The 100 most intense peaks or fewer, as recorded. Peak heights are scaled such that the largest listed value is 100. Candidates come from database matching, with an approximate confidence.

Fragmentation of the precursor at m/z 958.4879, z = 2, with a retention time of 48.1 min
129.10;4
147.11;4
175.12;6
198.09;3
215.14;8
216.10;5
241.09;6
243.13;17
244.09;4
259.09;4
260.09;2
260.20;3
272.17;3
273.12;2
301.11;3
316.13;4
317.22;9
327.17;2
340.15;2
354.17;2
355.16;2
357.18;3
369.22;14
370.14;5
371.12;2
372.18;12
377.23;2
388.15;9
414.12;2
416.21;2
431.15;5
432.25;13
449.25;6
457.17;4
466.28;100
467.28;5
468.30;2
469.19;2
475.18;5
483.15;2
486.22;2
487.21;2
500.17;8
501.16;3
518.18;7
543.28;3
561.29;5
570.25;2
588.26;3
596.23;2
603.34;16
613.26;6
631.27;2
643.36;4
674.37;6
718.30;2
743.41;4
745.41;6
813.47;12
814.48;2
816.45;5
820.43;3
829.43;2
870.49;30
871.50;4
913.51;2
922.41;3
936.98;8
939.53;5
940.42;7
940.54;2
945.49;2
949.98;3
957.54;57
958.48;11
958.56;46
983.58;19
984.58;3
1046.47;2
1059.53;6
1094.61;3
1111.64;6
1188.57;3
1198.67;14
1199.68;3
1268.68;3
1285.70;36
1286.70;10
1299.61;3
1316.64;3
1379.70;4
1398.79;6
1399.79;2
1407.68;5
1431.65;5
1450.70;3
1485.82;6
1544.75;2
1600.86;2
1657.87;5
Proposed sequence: [+43.0058]-SQGDSISSQLGPIHPPPR [near certain, 99%]
Molecular formula: C81H130N26O28 | Matched intensity: 57% | Cleavages seen: 15 of 17 | Protein match: Far upstream element-binding protein 2 (KHSRP, Q92945) | Measured neutral mass: 1914.961 Da | Order not shown by the fragments: S1-Q2, P12-I13
Fragment annotation:
| m/z | ion |
|---|---|
| 466.28 | y4+ |
| 1285.70 | y12+ |
| 870.49 | y8+ |
| 983.58 | y9+ |
| 603.34 | y5+ |
| 1198.67 | y11+ |
| 369.22 | y3+ |
| 813.47 | y7+ |
| 958.48 | parent++ |
| 1286.70 | y12+ iso1 |
| 388.15 | QGDS internal |
| 500.17 | b5-H2O+ |
| 518.18 | b5+ |
| 1398.79 | y13+ |
| 449.25 | y4-NH3+ |
| 1111.64 | y10+ |
| 1485.82 | y14+ |
| 175.12 | y1+ |
| 613.26 | b6-H2O+ |
| 241.09 | b2-H2O+ |
| 431.15 | b4+ |
| 216.10 | SQ internal |
| 467.28 | y4+ iso1 |
| 1657.87 | y16+ |
| 871.50 | y8+ iso1 |
| 316.13 | b3+ |
| 643.36 | y12++ |
| 743.41 | y14++ |
| 301.11 | QGD internal |
| 272.17 | y2+ |
| 501.16 | b5-NH3+ |
| 820.43 | y16-H2O++ |
| 984.58 | y9+ iso1 |
| 198.09 | SQ-H2O internal |
| 949.98 | parent-NH3++ |
| 1199.68 | y11+ iso1 |
| 1268.68 | y12-NH3+ |
| 1094.61 | y10-NH3+ |
| 1450.70 | b14+ |
| 1399.79 | y13+ iso1 |
| 718.30 | b7+ |
| 260.09 | GDS internal |
| 829.43 | y16++ |
| 1046.47 | b10+ |
| 416.21 | ISSQ internal |
| 414.12 | b4-NH3+ |
| 631.27 | b6+ |
| 814.48 | y7+ iso1 |

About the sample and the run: Taxon: Homo sapiens. Conditions of this sample: clinical group: histologically normal; time: adult; material: CD4+ T cells; extract: basic reversed-phase peptide fractionation; method: basic reversed-phase fractionation, LTQ Orbitrap Elite; fraction: 06. Fragment ions were generated by HCD.